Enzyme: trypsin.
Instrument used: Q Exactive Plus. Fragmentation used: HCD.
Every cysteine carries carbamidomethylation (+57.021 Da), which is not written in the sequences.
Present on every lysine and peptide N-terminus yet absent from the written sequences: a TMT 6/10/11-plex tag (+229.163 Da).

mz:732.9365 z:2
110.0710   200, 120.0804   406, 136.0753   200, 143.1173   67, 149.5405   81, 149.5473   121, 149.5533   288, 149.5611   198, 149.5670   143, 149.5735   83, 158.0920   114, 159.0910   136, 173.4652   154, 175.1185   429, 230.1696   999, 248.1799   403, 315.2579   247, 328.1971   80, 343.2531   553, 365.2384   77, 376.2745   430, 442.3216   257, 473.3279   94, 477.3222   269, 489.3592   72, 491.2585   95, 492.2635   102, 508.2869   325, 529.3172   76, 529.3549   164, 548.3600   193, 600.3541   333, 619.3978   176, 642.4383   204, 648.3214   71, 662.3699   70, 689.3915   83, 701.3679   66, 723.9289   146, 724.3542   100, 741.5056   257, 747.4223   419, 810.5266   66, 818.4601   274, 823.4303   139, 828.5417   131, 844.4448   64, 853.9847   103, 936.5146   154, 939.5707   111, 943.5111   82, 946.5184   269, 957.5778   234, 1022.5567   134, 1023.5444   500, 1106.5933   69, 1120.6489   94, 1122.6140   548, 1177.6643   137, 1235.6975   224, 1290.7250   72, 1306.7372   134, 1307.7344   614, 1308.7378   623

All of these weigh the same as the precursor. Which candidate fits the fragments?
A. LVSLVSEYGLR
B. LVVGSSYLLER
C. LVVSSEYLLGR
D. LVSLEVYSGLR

A. b and y ions matched: 16 for A, 6 for B, 7 for C and 12 for D.

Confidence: 99%
Annotation:
imm Y 136.0753
y1-NH3 158.0920
y1 175.1185
intact tag 230.1696
a1 315.2579
y3-NH3 328.1971
b1 343.2531
b2 442.3216
y4-NH3 491.2585
y4 508.2869
b3 529.3549
b4 642.4383
parent-H2O++ 723.9289
y6 724.3542
b5 741.5056
b6-H2O 810.5266
y7 823.4303
b6 828.5417
y8 936.5146
b7-H2O 939.5707
b7 957.5778
y9 1023.5444
b8 1120.6489
y10 1122.6140
b9 1177.6643